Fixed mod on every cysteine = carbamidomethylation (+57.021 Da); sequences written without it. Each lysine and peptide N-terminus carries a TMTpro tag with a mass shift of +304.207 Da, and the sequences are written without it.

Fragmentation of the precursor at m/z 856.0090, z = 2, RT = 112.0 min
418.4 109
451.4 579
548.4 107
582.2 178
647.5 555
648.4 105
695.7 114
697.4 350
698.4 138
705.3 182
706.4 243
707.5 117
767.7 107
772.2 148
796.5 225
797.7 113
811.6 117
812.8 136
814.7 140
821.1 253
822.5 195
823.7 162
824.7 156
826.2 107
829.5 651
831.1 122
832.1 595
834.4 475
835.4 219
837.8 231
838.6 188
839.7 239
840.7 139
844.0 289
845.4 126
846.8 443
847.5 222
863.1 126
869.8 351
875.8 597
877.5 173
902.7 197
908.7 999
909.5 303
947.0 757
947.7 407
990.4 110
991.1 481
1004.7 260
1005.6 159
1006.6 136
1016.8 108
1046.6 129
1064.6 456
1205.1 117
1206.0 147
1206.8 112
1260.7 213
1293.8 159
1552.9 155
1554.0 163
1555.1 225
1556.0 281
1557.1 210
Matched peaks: 451.4 (y1); 647.5 (y3); 877.5 (y5); 1293.8 (y9); 418.4 (b1); 705.3 (b4); 834.4 (b5); 1064.6 (b7); 1260.7 (b9); 1046.6 (b7-H2O); 846.8 (precursor-H2O 2+); 648.4 (y3 isotope); 835.4 (b5 isotope)
Best hit: LSSLETEPVK
Confidence in the match: 98%
Lower-ranked matches: none found
PTMs: only the fixed ones
Molecular formula: C64[13C]14H133N13[15N]4O24
Theoretical neutral mass: 1710.0060 Da
Error: -1.5 ppm
Matched intensity: 24%
Bond coverage: 5 of 9
From protein: Coiled-coil domain-containing protein 18 (CCDC18, Q5T9S5)
Protein positions: 483-492
Measured neutral mass: 1710.003 Da
Stretches of unproven order: S2-L4, T6-E7, P8-V9

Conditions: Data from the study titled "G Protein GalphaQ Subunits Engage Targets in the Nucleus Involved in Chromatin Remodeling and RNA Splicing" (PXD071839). Species of origin: Homo sapiens. Sample details: strain: HEK293A; material: cells; extract: streptavidin pulldown of biotinylated proteins; multiplexed conditions: Galphaq(Q209L)-TurboID, Galphaq(wild type)-TurboID, TurboID-CaaX control. Peptides were generated by digestion with trypsin. Data were collected with CID fragmentation on Orbitrap Fusion. Low-resolution MS/MS; allow 0.5 m/z on fragment masses.